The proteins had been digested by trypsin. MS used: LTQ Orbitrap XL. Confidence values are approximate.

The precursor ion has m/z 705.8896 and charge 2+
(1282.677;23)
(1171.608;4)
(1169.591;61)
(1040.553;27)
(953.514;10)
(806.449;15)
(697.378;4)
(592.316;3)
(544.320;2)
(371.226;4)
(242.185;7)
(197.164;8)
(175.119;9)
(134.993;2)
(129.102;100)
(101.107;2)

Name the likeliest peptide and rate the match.
1. KIESFVYQLQR: firm

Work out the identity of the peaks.
1169.59	y9
1040.55	y8
1282.68	y10
806.45	y6
953.51	y7
175.12	y1
242.19	b2
697.38	parent-NH3^2
371.23	b3
101.11	a1
544.32	y4

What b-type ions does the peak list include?
b2 and b3.